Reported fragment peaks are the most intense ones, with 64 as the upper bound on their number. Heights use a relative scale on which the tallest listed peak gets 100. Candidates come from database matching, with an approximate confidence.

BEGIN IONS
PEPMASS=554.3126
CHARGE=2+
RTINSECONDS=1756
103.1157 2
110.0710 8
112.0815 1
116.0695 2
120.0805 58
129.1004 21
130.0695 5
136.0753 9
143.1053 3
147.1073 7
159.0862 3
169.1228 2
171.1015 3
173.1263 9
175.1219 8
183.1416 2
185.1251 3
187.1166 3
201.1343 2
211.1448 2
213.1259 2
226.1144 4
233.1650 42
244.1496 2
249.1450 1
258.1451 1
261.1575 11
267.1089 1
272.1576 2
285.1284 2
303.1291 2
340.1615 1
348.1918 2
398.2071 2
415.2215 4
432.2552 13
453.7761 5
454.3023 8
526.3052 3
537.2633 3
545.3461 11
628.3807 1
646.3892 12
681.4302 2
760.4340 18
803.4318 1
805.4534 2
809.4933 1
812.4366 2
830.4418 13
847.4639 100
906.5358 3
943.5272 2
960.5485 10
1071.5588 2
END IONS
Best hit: FLSNTISGIR
Confidence in the match: confident, 99%
Chemical formula: C49H82N14O15
Theoretical neutral mass: 1106.6084 Da
Precursor mass error: +2.0 ppm
Share of listed intensity explained: 68%
Bond coverage: 7 of 9
Precursor neutral mass: 1106.611 Da
Termini: one end was not made by the enzyme
Residues whose order the peaks leave open: S7-I9
Assigned peaks:
| m/z | ion |
|---|---|
| 120.0805 | Imm-F |
| 175.1219 | y1+ |
| 233.1650 | a2+ |
| 258.1451 | ISG internal |
| 261.1575 | b2+ |
| 303.1291 | SNT internal |
| 348.1918 | b3+ |
| 432.2552 | y4+ |
| 545.3461 | y5+ |
| 628.3807 | y6-H2O+ |
| 646.3892 | y6+ |
| 760.4340 | y7+ |
| 830.4418 | y8-NH3+ |
| 847.4639 | y8+ |
| 943.5272 | y9-NH3+ |
| 960.5485 | y9+ |

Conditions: The peptides result from digestion with trypsin.